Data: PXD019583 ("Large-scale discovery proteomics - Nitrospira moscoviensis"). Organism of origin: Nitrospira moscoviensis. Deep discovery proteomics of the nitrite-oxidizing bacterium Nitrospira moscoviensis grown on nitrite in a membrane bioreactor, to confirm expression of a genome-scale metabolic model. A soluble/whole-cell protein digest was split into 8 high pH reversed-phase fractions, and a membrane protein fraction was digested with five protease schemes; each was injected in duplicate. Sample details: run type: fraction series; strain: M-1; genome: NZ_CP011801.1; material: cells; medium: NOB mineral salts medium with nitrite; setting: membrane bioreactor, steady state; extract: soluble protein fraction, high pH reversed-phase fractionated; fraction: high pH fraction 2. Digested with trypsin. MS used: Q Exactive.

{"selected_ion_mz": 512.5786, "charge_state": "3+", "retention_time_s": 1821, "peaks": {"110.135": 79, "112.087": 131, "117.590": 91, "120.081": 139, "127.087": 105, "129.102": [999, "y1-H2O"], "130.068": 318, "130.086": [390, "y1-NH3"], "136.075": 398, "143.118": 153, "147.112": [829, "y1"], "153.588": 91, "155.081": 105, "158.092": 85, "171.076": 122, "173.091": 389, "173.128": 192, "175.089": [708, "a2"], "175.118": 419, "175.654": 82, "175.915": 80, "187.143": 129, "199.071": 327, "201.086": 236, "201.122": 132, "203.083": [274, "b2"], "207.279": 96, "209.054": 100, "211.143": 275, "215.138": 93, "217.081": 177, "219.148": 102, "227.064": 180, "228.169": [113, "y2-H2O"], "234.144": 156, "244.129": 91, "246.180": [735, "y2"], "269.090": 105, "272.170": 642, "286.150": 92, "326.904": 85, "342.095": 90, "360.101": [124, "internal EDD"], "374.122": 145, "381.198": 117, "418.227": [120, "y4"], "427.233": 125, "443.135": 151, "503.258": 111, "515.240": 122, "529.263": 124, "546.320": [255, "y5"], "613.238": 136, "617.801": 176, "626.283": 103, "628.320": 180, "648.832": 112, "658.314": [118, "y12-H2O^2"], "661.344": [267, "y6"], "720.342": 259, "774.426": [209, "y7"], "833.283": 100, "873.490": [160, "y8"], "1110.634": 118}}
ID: MAEDDTVIDKGDVK
How sure: 99%
Alternatives: n/a
Calculated monoisotopic mass: 1534.7185 Da
Precursor error: -2.9 ppm
Intensity explained: 39%
Bonds covered: 8 of 13
Measured neutral mass: 1534.714 Da